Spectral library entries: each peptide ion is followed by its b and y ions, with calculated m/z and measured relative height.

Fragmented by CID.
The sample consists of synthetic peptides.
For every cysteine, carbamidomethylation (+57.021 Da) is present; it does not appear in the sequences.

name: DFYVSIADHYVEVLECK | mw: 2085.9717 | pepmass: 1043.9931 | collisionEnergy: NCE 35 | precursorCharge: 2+
peak | mass | I | Annotation
---: | ---: | ---: | ---:
1 | 307.1435 | 100 | y2
2 | 426.1660 | 190 | b3
3 | 436.1860 | 120 | y3
4 | 524.7404 | 20 | b9²⁺
5 | 525.2344 | 90 | b4
6 | 549.2701 | 340 | y4
7 | 588.7896 | 20 | y9²⁺
8 | 612.2664 | 80 | b5
9 | 648.3385 | 270 | y5
10 | 655.8062 | 10 | b11²⁺
11 | 681.8215 | 30 | y11²⁺
12 | 720.3275 | 30 | b12²⁺
13 | 725.3505 | 40 | b6
14 | 738.3636 | 90 | y12²⁺
15 | 769.8618 | 40 | b13²⁺
16 | 777.3811 | 370 | y6
17 | 781.8796 | 430 | y13²⁺
18 | 796.3876 | 40 | b7
19 | 831.4138 | 160 | y14²⁺
20 | 876.4495 | 250 | y7
21 | 911.4146 | 30 | b8
22 | 912.9455 | 360 | y15²⁺
23 | 986.4797 | 529 | y16²⁺
24 | 1048.4734 | 60 | b9
25 | 1176.5718 | 529 | y9
26 | 1211.5367 | 210 | b10
27 | 1291.5988 | 519 | y10
28 | 1310.6052 | 350 | b11
29 | 1362.6359 | 999 | y11
30 | 1439.6478 | 380 | b12
31 | 1475.7198 | 220 | y12
32 | 1538.7162 | 490 | b13
33 | 1562.7520 | 519 | y13
34 | 1651.8003 | 360 | b14
35 | 1661.8203 | 80 | y14
36 | 1780.8429 | 380 | b15
37 | 1824.8837 | 20 | y15
38 | 1940.8735 | 50 | b16

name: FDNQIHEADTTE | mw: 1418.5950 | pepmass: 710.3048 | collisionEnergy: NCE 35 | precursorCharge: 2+
peak | mass | I | Annotation
---: | ---: | ---: | ---:
1 | 249.1081 | 338 | y2
2 | 263.1026 | 56 | b2
3 | 350.1558 | 127 | y3
4 | 377.1456 | 42 | b3
5 | 378.1772 | 14 | b6²⁺
6 | 465.1827 | 127 | y4
7 | 478.2170 | 14 | b8²⁺
8 | 505.2041 | 183 | b4
9 | 522.2357 | 14 | y9²⁺
10 | 535.7305 | 70 | b9²⁺
11 | 536.2198 | 169 | y5
12 | 579.2571 | 183 | y10²⁺
13 | 586.2543 | 225 | b10²⁺
14 | 618.2882 | 788 | b5
15 | 636.7706 | 999 | y11²⁺
16 | 665.2625 | 183 | y6
17 | 755.3471 | 295 | b6
18 | 802.3214 | 577 | y7
19 | 884.3897 | 211 | b7
20 | 915.4054 | 281 | y8
21 | 955.4268 | 732 | b8
22 | 1043.4640 | 70 | y9
23 | 1070.4537 | 718 | b9
24 | 1157.5070 | 113 | y10
25 | 1171.5015 | 830 | b10
26 | 1272.5338 | 169 | y11

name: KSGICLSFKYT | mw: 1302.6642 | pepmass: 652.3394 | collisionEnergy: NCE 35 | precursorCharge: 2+
peak | mass | I | Annotation
---: | ---: | ---: | ---:
1 | 273.6389 | 10 | b5²⁺
2 | 283.1288 | 100 | y2
3 | 386.2398 | 30 | b4
4 | 411.2238 | 50 | y3
5 | 511.2786 | 70 | b9²⁺
6 | 546.2704 | 30 | b5
7 | 558.2922 | 40 | y4
8 | 592.8102 | 999 | b10²⁺
9 | 645.3243 | 20 | y5
10 | 659.3545 | 40 | b6
11 | 746.3865 | 70 | b7
12 | 758.4083 | 20 | y6
13 | 893.4550 | 240 | b8
14 | 918.4390 | 50 | y7
15 | 1021.5499 | 380 | b9
16 | 1088.5444 | 30 | y9
17 | 1175.5765 | 110 | y10

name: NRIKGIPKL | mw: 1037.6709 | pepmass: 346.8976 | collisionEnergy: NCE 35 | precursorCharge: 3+
peak | mass | I | Annotation
---: | ---: | ---: | ---:
1 | 132.1019 | 130 | y1
2 | 136.0793 | 20 | b2²⁺
3 | 256.6688 | 30 | b4²⁺
4 | 260.1969 | 30 | y2
5 | 271.1513 | 80 | b2
6 | 285.1795 | 20 | b5²⁺
7 | 328.2287 | 250 | y6²⁺
8 | 341.7216 | 999 | b6²⁺
9 | 357.2496 | 300 | y3
10 | 384.2354 | 130 | b3
11 | 384.7707 | 30 | y7²⁺
12 | 390.2480 | 100 | b7²⁺
13 | 454.2954 | 619 | b8²⁺
14 | 462.8213 | 569 | y8²⁺
15 | 470.3337 | 20 | y4
16 | 512.3303 | 160 | b4
17 | 527.3552 | 130 | y5
18 | 569.3518 | 10 | b5
19 | 682.4359 | 100 | b6

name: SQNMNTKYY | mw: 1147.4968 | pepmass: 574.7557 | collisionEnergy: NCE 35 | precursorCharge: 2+
peak | mass | I | Annotation
---: | ---: | ---: | ---:
1 | 182.0812 | 280 | y1
2 | 216.0979 | 300 | b2
3 | 330.1408 | 80 | b3
4 | 345.1445 | 649 | y2
5 | 402.6871 | 10 | b7²⁺
6 | 461.1813 | 190 | b4
7 | 467.2104 | 200 | y7²⁺
8 | 473.2395 | 180 | y3
9 | 484.2187 | 340 | b8²⁺
10 | 531.2397 | 10 | y8²⁺
11 | 676.2719 | 180 | b6
12 | 688.3301 | 270 | y5
13 | 804.3669 | 609 | b7
14 | 819.3705 | 170 | y6
15 | 933.4135 | 689 | y7
16 | 967.4302 | 999 | b8

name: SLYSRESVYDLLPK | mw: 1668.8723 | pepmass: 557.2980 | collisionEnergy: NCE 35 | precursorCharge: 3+
peak | mass | I | Annotation
---: | ---: | ---: | ---:
1 | 201.1234 | 70 | b2
2 | 244.1656 | 30 | y2
3 | 357.2496 | 10 | y3
4 | 364.1867 | 20 | b3
5 | 374.7156 | 30 | y6²⁺
6 | 412.2009 | 20 | b7²⁺
7 | 424.2498 | 20 | y7²⁺
8 | 461.7351 | 70 | b8²⁺
9 | 470.3337 | 30 | y4
10 | 532.2871 | 30 | y9²⁺
11 | 543.2667 | 10 | b9²⁺
12 | 585.3607 | 50 | y5
13 | 610.3377 | 20 | y10²⁺
14 | 653.8537 | 90 | y11²⁺
15 | 657.3223 | 20 | b11²⁺
16 | 713.8643 | 20 | b12²⁺
17 | 735.3854 | 370 | y12²⁺
18 | 736.3624 | 999 | b6
19 | 748.4240 | 230 | y6
20 | 823.3945 | 20 | b7
21 | 847.4924 | 20 | y7
22 | 922.4629 | 40 | b8

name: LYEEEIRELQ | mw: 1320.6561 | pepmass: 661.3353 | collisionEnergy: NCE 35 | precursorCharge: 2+
peak | mass | I | Annotation
---: | ---: | ---: | ---:
1 | 260.1605 | 111 | y2
2 | 277.1547 | 166 | b2
3 | 389.2031 | 55 | y3
4 | 406.1973 | 74 | b3
5 | 458.7404 | 37 | y7²⁺
6 | 467.2375 | 19 | b7²⁺
7 | 523.2617 | 55 | y8²⁺
8 | 531.7587 | 333 | b8²⁺
9 | 535.2399 | 74 | b4
10 | 545.3042 | 555 | y4
11 | 588.3008 | 537 | b9²⁺
12 | 604.7933 | 37 | y9²⁺
13 | 777.3665 | 222 | b6
14 | 787.4308 | 166 | y6
15 | 916.4734 | 185 | y7
16 | 933.4677 | 148 | b7
17 | 1045.5160 | 314 | y8
18 | 1062.5103 | 333 | b8
19 | 1175.5942 | 999 | b9